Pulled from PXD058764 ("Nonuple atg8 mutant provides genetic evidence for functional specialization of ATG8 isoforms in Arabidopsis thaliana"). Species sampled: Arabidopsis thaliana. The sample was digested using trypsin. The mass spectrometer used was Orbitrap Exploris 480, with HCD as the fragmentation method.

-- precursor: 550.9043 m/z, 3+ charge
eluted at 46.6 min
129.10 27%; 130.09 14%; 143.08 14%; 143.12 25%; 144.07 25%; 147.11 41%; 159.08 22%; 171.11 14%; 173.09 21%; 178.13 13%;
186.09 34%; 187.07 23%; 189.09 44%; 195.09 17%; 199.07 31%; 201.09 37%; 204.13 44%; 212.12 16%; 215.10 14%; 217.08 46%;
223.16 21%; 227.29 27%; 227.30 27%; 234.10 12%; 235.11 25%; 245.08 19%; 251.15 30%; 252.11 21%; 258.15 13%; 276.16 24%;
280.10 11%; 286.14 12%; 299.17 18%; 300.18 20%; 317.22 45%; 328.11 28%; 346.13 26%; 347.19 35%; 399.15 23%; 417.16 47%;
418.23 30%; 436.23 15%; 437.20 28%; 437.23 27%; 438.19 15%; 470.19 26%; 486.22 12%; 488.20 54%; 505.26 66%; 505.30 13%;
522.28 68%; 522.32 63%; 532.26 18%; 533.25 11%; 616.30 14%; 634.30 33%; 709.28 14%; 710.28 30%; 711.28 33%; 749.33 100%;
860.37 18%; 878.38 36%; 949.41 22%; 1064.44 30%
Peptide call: DTEAAVDAEDESAAEK
Match confidence: very high, 99%
Modified residues: none | Monoisotopic mass: 1649.6904 Da | Precursor mass error: +0.4 ppm | Explained intensity: 58% | Cleavages seen: 14 of 15 | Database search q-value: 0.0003 | Neutral mass: 1649.691 Da | Order not shown by the fragments: D1-T2
Peak labels:
749.33 y7
505.26 y5
488.20 b5
417.16 b4
217.08 b2
189.09 a2
147.11 y1
201.09 internal EA
878.38 y8
347.19 y3
634.30 y6
199.07 b2-H2O
418.23 y4
1064.44 y10
328.11 b3-H2O
129.10 y1-H2O
470.19 b5-H2O
346.13 b3
143.12 internal AV-CO
276.16 y2
399.15 b4-H2O
187.07 internal DA
949.41 y9
159.08 internal SA
173.09 internal EA-CO
245.08 internal ED
860.37 y8-H2O
130.09 y1-NH3
171.11 internal AV
215.10 internal VD
616.30 y6-H2O
143.08 internal AA
258.15 y2-H2O
286.14 internal AVD